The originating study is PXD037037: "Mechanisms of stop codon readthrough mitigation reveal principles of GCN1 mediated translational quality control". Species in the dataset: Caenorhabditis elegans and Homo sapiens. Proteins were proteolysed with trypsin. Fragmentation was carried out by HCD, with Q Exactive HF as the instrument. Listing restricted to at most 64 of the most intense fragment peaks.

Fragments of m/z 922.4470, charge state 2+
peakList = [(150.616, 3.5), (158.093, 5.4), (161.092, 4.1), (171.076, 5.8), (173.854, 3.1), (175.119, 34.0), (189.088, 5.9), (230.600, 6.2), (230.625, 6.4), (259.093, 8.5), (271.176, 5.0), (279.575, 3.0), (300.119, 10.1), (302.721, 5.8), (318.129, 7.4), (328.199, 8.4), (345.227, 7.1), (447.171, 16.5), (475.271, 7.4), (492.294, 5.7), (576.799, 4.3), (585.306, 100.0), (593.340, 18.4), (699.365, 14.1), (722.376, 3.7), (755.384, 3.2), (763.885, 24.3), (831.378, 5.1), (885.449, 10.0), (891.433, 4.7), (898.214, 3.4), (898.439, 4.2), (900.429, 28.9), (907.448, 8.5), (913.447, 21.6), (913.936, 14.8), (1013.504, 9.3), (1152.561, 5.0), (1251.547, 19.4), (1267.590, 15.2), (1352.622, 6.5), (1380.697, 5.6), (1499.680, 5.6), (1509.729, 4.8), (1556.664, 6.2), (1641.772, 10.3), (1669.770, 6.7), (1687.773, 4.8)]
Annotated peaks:
y_1 +R: 175.12
y_3 +GL: 345.23
y_4 +F: 492.29
y_5 +T: 593.34
y_6 +E: 722.38
y_7 +Y: 885.45
y_8 +Q: 1013.50
y_9(2+) +R: 585.31
y_11(2+) +ID: 699.37
y_12(2+) +E: 763.89
b_2 +ST: 189.09
b_3 +E: 318.13
b_4 +E: 447.17
b_7 +IDR: 831.38
b_10 +QYE: 1251.55
b_12 +TF: 1499.68
b_13 +G: 1556.66
b_14 +L: 1669.77
y_1-17: 158.09
y_2-17: 271.18
y_3-17: 328.20
y_4-17: 475.27
y_9-17: 1152.56
y_9-17(2+): 576.80
y_10-17: 1267.59
y_11-17: 1380.70
y_12-17: 1509.73
b_2-18: 171.08
b_3-18: 300.12
a_2: 161.09
a_14: 1641.77
precursor-18(2+): 913.45
precursor-17(2+): 913.94
int(EE): 259.09
Peptide candidates:
* STEEIDRQYETFGLR 99%
PTMs: none
Molecular formula: C79H122N22O29
Mass error: +2.5 ppm
Intensity explained: 83%
Bonds covered: 12 of 14
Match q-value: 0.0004
Precursor neutral mass: 1842.879 Da